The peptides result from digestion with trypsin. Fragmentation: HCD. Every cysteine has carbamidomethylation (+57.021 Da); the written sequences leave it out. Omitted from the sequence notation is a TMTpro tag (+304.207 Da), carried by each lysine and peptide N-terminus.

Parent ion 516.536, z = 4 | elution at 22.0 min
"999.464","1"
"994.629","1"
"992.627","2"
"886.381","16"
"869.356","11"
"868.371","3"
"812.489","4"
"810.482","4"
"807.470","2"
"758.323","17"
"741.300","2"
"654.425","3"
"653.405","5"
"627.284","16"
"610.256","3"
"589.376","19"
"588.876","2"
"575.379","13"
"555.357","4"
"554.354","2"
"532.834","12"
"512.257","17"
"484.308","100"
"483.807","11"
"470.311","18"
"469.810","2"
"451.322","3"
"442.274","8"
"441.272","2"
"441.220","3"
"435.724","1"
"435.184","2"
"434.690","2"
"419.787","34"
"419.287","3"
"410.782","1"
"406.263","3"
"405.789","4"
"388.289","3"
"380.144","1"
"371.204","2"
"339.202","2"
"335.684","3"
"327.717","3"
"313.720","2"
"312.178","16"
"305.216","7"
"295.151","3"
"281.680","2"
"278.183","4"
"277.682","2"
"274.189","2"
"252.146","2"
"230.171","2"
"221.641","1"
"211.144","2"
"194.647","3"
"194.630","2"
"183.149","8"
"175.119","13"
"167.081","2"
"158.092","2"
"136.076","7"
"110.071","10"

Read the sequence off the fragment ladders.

Precursor record: m/z 516.536 | charge 4+ | neutral mass 2062.115 Da.

y series from the C-terminal end, starting value H2O + H+ (19.018):
y1 175.119: +156.101 = R
y2 312.178: +137.059 = H
y3 441.220: +129.042 = E
y4 512.257: +71.037 = A
y5 627.284: +115.027 = D
y6 758.323: +131.039 = M
y7 886.381: +128.058 = Q
y8 999.464: +113.083 = L/I
What is left from the last y ion to MH+: 1063.66 = a gap (residues unknown)

From these steps alone: [gap 1063.66]LQMDAEHR. L stands for leucine or isoleucine, which have the same mass.

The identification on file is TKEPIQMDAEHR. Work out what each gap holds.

1063.66 Da is (+304.21)-TK(+304.21)EP, whose residues add up to 1063.652.
Its calculated mass is 2062.113 Da, and the precursor gives 2062.115.

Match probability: 0.99
Ion assignments:
| m/z | ion |
|---|---|
| 110.071 | immonium H |
| 158.092 | y1-NH3 |
| 175.119 | y1 |
| 183.149 | internal-PI-CO |
| 211.144 | internal-PI |
| 295.151 | y2-NH3 |
| 305.216 | cleaved tag |
| 312.178 | y2 |
| 339.202 | internal-PIQ |
| 406.263 | b1 |
| 410.782 | b2-H2O++ |
| 419.787 | b2++ |
| 434.690 | y7-H2O++ |
| 435.184 | y7-NH3++ |
| 441.220 | y3 |
| 484.308 | b3++ |
| 512.257 | y4 |
| 532.834 | b4++ |
| 589.376 | b5++ |
| 610.256 | y5-NH3 |
| 627.284 | y5 |
| 653.405 | b6++ |
| 741.300 | y6-NH3 |
| 758.323 | y6 |
| 868.371 | y7-H2O |
| 869.356 | y7-NH3 |
| 886.381 | y7 |
| 999.464 | y8 |